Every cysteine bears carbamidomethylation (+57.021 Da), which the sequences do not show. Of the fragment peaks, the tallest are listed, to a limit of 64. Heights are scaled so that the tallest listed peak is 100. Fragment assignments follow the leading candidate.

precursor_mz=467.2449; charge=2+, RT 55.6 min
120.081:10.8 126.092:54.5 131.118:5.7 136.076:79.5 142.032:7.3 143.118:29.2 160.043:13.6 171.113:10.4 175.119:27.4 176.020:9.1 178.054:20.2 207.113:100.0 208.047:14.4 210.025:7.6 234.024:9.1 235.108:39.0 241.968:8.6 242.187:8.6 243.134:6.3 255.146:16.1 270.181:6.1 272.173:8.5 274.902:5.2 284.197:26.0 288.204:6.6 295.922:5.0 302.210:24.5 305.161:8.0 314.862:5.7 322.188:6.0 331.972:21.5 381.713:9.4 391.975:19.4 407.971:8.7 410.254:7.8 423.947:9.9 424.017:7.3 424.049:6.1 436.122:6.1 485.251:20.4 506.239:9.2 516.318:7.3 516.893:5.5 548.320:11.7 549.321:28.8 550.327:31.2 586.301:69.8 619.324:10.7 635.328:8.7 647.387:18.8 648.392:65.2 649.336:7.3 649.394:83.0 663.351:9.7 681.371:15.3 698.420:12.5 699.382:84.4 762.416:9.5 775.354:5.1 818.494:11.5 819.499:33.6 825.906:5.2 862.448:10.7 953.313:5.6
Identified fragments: 120.081 F immonium, 136.076 Y immonium, 175.119 y1, 207.113 a2, 235.108 b2, 305.161 y2-NH3, 322.188 y2, 485.251 y3, 586.301 y4, 681.371 y5-H2O, 699.382 y5, 862.448 y6
ID: AYLTYFR (near certain, 99%)
Modified residues: none
Elemental formula: C46H64N10O11
Error: -0.4 ppm
Cleavages seen: 6 of 6
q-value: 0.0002
Protein: Protein-L-isoaspartate O-methyltransferase domain-containing protein 1 (PCMTD1, Q96MG8)
Residues whose order the peaks leave open: none

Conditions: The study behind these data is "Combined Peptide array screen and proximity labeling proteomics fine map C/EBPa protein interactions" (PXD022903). Material from Homo sapiens was analysed. Sample conditions: strain: NB4; material: cells; extract: neutravidin pulldown of biotinylated proteins; method: BioID, label-free DDA, Q Exactive HF-X. Proteins were digested with trypsin. Acquired with HCD fragmentation.